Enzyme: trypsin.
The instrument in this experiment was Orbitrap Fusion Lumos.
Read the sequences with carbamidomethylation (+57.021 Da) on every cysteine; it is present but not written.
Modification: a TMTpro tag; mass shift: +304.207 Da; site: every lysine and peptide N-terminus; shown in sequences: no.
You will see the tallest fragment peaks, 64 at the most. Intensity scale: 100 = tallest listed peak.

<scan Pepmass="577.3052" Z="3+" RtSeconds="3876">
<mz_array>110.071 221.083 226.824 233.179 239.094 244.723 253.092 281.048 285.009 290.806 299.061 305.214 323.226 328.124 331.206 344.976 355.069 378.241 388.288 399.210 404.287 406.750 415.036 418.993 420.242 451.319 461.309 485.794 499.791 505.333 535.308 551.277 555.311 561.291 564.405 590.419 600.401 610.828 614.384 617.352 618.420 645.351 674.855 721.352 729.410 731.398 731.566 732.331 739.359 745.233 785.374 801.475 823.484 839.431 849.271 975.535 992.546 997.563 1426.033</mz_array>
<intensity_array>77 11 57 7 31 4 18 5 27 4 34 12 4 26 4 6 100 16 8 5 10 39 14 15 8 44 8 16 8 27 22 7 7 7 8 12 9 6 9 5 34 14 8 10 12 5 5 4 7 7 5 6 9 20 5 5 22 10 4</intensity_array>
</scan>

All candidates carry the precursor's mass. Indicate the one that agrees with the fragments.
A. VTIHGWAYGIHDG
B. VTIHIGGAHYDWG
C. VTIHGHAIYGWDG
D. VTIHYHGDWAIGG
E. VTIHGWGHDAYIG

Answer: A, VTIHGWAYGIHDG. Counting the matched b and y ions gives 10 for A, 4 for B, 5 for C, 4 for D and 7 for E.

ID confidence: 99%
Identified fragments:
328.124	y3
732.331	y7
404.287	b1
505.333	b2
618.420	b3
378.241	b4²⁺
406.750	b5²⁺
499.791	b6²⁺
535.308	b7²⁺
645.351	b9²⁺
600.401	b3-H2O
590.419	a3
110.071	imm H
305.214	intact tag